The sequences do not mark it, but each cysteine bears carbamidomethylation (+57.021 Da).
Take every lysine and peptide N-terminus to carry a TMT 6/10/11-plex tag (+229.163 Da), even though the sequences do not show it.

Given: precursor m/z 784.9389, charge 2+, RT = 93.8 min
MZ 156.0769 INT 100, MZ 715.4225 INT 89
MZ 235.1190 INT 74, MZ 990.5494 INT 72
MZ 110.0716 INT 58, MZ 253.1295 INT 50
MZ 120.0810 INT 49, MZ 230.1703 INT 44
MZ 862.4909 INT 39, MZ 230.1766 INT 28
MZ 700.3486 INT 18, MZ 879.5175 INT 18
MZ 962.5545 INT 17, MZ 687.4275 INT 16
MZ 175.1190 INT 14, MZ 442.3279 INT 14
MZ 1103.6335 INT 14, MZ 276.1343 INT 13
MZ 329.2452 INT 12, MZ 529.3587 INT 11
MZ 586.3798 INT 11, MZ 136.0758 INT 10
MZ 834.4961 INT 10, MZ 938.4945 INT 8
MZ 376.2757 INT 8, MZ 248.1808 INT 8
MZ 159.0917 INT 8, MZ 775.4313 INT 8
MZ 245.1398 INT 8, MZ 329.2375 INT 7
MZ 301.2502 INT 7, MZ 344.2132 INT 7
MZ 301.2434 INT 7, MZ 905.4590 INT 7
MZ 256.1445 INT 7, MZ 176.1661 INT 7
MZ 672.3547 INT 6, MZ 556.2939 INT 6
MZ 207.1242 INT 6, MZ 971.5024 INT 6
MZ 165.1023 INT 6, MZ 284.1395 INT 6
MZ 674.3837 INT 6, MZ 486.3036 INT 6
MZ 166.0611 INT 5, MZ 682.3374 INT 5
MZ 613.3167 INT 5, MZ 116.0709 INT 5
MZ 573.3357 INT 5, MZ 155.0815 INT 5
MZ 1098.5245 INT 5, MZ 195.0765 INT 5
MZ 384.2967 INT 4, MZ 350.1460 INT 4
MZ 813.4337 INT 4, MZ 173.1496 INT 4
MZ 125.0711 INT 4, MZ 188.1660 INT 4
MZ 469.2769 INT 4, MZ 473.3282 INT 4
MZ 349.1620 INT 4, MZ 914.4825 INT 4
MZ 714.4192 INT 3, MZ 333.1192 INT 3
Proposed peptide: VLSGEFQIVNPH
Match confidence: high
Could also be: none close
Mods: only the fixed ones
Elemental formula: C69[13C]4H114N17[15N]O20
Error: +4.5 ppm
Matched intensity: 70%
Backbone bonds with an ion: 10 of 11
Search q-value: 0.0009
Precursor neutral mass: 1567.863 Da
Cleavage: one end was not made by the enzyme
Annotation:
MZ 156.0769 INT 100 (y1), MZ 715.4225 INT 89 (b5)
MZ 235.1190 INT 74 (y2-H2O), MZ 990.5494 INT 72 (b7)
MZ 110.0716 INT 58 (imm. H), MZ 253.1295 INT 50 (y2)
MZ 120.0810 INT 49 (imm. F), MZ 230.1703 INT 44 (cleaved tag)
MZ 862.4909 INT 39 (b6), MZ 230.1766 INT 28 (unknown)
MZ 700.3486 INT 18 (unknown), MZ 879.5175 INT 18 (unknown)
MZ 962.5545 INT 17 (a7), MZ 687.4275 INT 16 (a5)
MZ 175.1190 INT 14 (unknown), MZ 442.3279 INT 14 (b2)
MZ 1103.6335 INT 14 (b8), MZ 276.1343 INT 13 (internal-FQ)
MZ 329.2452 INT 12 (unknown), MZ 529.3587 INT 11 (b3)
MZ 586.3798 INT 11 (b4), MZ 136.0758 INT 10 (unknown)
MZ 834.4961 INT 10 (a6), MZ 938.4945 INT 8 (unknown)
MZ 376.2757 INT 8 (unknown), MZ 248.1808 INT 8 (unknown)
MZ 159.0917 INT 8 (unknown), MZ 775.4313 INT 8 (unknown)
MZ 245.1398 INT 8 (unknown), MZ 329.2375 INT 7 (b1)
MZ 301.2502 INT 7 (unknown), MZ 344.2132 INT 7 (unknown)
MZ 301.2434 INT 7 (a1), MZ 905.4590 INT 7 (unknown)
MZ 256.1445 INT 7 (unknown), MZ 176.1661 INT 7 (unknown)
MZ 672.3547 INT 6 (unknown), MZ 556.2939 INT 6 (unknown)
MZ 207.1242 INT 6 (unknown), MZ 971.5024 INT 6 (unknown)
MZ 165.1023 INT 6 (unknown), MZ 284.1395 INT 6 (unknown)
MZ 674.3837 INT 6 (unknown), MZ 486.3036 INT 6 (unknown)
MZ 166.0611 INT 5 (unknown), MZ 682.3374 INT 5 (unknown)
MZ 613.3167 INT 5 (unknown), MZ 116.0709 INT 5 (unknown)
MZ 573.3357 INT 5 (unknown), MZ 155.0815 INT 5 (unknown)
MZ 1098.5245 INT 5 (unknown), MZ 195.0765 INT 5 (unknown)
MZ 384.2967 INT 4 (unknown), MZ 350.1460 INT 4 (y3-NH3)
MZ 813.4337 INT 4 (unknown), MZ 173.1496 INT 4 (unknown)
MZ 125.0711 INT 4 (unknown), MZ 188.1660 INT 4 (unknown)
MZ 469.2769 INT 4 (unknown), MZ 473.3282 INT 4 (unknown)
MZ 349.1620 INT 4 (y3-H2O), MZ 914.4825 INT 4 (unknown)
MZ 714.4192 INT 3 (unknown), MZ 333.1192 INT 3 (unknown)

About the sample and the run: Sample origin: Homo sapiens. Conditions of this sample: run type: fraction series; material: cells; fraction: 5. The sample was digested using trypsin. Peptides were fragmented with HCD and the spectra were recorded on Q Exactive HF.